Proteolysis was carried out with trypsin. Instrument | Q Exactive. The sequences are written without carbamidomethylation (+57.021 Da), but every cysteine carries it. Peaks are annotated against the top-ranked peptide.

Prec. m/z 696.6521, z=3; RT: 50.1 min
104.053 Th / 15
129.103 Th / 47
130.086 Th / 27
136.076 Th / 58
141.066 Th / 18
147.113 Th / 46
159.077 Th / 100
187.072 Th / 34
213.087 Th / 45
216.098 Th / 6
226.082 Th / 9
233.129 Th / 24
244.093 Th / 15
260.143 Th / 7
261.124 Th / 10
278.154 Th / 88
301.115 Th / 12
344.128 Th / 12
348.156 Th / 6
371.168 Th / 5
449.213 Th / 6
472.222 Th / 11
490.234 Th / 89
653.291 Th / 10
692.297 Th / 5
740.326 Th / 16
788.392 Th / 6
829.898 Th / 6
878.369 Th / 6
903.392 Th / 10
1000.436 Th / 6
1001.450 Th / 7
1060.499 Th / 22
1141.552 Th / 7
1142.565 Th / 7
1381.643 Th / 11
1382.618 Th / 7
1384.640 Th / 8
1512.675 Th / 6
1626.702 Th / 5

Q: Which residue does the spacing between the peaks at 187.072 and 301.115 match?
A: The interval measures 114.043 and matches asparagine (N), residue mass 114.043.

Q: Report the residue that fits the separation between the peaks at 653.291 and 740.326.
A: The match is serine (S): gap 87.035, residue mass 87.032.

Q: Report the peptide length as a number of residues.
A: Its length is 17 residues.

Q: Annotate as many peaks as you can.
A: {"147.113": "y1 +K", "278.154": "y2 +M", "490.234": "y4 +PD", "653.291": "y5 +Y", "740.326": "y6 +S", "903.392": "y7 +Y", "829.898": "y13²⁺", "187.072": "b2 +DA", "301.115": "b3 +N", "878.369": "b7", "129.103": "y1-H2O", "130.086": "y1-NH3", "260.143": "y2-H2O", "261.124": "y2-NH3", "472.222": "y4-H2O", "159.077": "a2", "213.087": "PD internal", "216.098": "NE-CO internal", "226.082": "NE-H2O internal", "244.093": "NE internal", "344.128": "PDM internal", "348.156": "PYS internal", "449.213": "YER internal", "104.053": "Imm-M", "136.076": "Imm-Y"}

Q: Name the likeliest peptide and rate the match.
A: DANEYERPLPYSYPDMK
Reliability: near certain, 99%
Close rivals: nothing close

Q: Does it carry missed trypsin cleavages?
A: Count: 0.

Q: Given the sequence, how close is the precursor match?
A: m/z (calc) = 696.6508; error = +1.8 ppm.

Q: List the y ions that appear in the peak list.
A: y1, y2, y4, y5, y6, y7 and y13.

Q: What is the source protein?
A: Trigger factor (tig, A0AAE6M8H5, Treponema phagedenis), residues 89 to 105.